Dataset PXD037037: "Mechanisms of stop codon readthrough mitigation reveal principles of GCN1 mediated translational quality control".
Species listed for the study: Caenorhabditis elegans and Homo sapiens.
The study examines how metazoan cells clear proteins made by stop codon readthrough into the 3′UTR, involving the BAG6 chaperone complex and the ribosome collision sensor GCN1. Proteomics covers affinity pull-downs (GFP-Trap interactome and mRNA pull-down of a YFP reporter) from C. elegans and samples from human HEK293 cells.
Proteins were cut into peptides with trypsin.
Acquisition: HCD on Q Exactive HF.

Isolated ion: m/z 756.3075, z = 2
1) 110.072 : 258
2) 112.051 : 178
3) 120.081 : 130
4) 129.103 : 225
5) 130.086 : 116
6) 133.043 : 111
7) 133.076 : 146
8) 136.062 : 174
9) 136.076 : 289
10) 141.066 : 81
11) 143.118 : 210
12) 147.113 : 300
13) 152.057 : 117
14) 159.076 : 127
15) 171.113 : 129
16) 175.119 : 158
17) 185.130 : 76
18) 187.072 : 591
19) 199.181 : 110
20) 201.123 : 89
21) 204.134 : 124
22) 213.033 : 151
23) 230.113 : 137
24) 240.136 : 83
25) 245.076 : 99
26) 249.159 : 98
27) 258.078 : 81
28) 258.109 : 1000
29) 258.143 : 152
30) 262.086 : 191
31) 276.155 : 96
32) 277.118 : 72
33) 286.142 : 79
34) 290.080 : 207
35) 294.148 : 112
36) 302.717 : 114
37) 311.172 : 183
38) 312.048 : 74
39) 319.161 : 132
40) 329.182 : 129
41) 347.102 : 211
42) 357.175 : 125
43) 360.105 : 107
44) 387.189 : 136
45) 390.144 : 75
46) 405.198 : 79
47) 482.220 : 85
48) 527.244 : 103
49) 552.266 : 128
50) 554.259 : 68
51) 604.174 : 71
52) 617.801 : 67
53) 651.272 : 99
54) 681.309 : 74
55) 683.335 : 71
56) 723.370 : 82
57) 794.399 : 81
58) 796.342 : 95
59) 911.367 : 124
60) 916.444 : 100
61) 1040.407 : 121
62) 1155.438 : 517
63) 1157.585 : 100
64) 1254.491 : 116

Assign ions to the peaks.
y1 +K 147.113, y2 +E 276.155, y3 +E 405.198, y4 +F 552.266, y5 +E 681.309, y6 +D 796.342, y7 +D 911.367, y8 +E 1040.407, y9 +D 1155.438, y10 +V 1254.491, b2 +AD 187.072, b3 +A 258.109, b4 +V 357.175, y1-H2O 129.103, y1-NH3 130.086, y2-H2O 258.143, y3-H2O 387.189, a2 159.076, a3 230.113, a4 329.182, int(AV-CO) 143.118, int(AV) 171.113, int(DE) 245.076, int(EF) 277.118, int(DAV) 286.142, int(DED) 360.105, imm(F) 120.081

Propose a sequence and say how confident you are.
ADAVDEDDEFEEK
Probability: 99%

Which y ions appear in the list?
y1, y2, y3, y4, y5, y6, y7, y8, y9 and y10.

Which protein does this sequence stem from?
DNA ligase 1 (lig-1, Q27474, Caenorhabditis elegans), residues 630 to 642.

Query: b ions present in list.
b2, b3 and b4.

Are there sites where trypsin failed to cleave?
Zero.